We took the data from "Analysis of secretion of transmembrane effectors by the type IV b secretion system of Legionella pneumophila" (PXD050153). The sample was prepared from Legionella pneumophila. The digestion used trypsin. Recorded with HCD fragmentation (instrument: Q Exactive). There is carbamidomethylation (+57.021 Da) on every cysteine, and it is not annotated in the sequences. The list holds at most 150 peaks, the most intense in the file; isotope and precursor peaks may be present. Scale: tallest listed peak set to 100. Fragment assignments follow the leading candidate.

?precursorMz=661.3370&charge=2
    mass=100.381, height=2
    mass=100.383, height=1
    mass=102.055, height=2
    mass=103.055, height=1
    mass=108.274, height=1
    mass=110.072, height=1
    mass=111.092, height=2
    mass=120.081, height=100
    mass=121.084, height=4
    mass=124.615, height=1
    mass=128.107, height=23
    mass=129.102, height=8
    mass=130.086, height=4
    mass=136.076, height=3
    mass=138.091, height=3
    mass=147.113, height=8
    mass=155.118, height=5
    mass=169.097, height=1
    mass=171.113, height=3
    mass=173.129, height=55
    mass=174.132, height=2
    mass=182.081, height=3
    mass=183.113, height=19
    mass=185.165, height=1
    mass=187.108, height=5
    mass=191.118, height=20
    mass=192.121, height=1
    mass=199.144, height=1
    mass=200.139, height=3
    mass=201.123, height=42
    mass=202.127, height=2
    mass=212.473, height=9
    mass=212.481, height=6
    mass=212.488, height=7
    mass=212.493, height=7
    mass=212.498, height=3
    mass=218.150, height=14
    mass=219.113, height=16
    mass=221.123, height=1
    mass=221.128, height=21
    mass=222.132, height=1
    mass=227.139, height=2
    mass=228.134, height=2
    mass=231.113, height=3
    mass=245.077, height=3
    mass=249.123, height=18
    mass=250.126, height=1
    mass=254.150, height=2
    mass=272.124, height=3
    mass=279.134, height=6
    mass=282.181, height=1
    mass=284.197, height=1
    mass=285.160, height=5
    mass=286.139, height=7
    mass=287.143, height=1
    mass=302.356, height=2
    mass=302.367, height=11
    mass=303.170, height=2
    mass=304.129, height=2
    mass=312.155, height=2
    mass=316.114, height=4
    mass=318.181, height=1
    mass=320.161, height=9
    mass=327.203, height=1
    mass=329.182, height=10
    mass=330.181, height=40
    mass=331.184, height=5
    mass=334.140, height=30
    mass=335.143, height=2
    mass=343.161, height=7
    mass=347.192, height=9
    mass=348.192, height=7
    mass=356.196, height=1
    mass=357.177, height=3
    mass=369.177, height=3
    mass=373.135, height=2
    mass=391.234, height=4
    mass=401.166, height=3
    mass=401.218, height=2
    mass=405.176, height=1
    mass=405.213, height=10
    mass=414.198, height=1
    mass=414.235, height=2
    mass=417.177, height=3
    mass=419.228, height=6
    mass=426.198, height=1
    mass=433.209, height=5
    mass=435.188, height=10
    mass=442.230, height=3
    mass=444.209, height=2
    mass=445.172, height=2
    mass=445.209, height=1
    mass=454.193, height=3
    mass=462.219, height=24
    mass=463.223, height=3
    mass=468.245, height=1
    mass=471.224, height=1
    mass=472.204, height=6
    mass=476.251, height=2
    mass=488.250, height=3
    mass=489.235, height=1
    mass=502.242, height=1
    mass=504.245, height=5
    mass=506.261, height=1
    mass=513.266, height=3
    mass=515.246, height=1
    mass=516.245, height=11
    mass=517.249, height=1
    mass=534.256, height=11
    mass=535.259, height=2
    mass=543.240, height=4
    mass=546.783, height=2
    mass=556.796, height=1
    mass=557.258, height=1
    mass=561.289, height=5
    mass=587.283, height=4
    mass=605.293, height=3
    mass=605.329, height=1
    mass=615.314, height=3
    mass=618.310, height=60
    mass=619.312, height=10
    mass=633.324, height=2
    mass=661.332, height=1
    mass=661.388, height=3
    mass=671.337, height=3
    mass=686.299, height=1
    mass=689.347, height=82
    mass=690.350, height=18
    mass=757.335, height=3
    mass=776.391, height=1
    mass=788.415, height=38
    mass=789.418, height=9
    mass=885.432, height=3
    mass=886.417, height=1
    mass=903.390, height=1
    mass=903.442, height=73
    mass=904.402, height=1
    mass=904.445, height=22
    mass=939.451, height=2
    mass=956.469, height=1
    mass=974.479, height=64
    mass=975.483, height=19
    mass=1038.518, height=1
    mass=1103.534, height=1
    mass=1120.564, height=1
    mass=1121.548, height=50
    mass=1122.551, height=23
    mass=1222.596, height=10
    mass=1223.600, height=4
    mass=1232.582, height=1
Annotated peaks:
  120.081 imm. F
  689.347 y7
  903.442 y9
  974.479 y10
  618.310 y6
  173.129 a2
  1121.548 y11
  201.123 b2
  330.181 b3-18
  788.415 y8
  334.140 internal FAD
  462.219 y4
  1122.551 y11 M+1
  904.445 y9 M+1
  221.128 internal TF-28
  191.118 internal FA-28
  975.483 y10 M+1
  183.113 b2-18
  249.123 internal TF
  690.350 y7 M+1
  219.113 internal FA
  218.150 y2
  534.256 b5
  516.245 b5-18
  435.188 internal TFAD
  619.312 y6 M+1
  329.182 y3-18
  1222.596 y12
  347.192 y3
  789.418 y8 M+1
  320.161 internal TFA
  147.113 y1
  129.102 y1-18
  343.161 internal DVAG
  286.139 internal ADV
  419.228 b4
  433.209 internal FADV
  561.289 y5
  331.184 b3-18 M+1
  1223.600 y12 M+1
  130.086 y1-17
  316.114 internal DEA
  121.084 imm. F M+1
  391.234 a4
  357.177 internal ADVA
  401.166 internal GVDE
  885.432 y9-18
  171.113 internal VA
  671.337 y7-18
  463.223 y4 M+1
  615.314 b6-18
  245.077 internal DE
  200.139 y2-18
  231.113 internal TF-18
  272.124 internal GVD
  228.134 internal VAG
  202.127 b2 M+1
  174.132 a2 M+1
  102.055 imm. E
  335.143 internal FAD M+1
  633.324 b6
  444.209 y4-18
  535.259 b5 M+1
  401.218 b4-18
  661.332 precursor^2+
  956.469 y10-18
  445.209 y4-18 M+1
  222.132 internal TF-28 M+1
  506.261 a5
  192.121 internal FA-28 M+1
  886.417 y9-17
  250.126 internal TF M+1
  1103.534 y11-18
  605.329 a6
  517.249 b5-18 M+1
  327.203 internal VAGV
  287.143 internal ADV M+1
Peptide matches:
1. VTFADVAGVDEAK	0.99
Modifications: none
Error: +2.5 ppm
Explained intensity: 83%
Backbone bonds with an ion: 12 of 12
Species: Legionella pneumophila
Observed mass: 1320.659 Da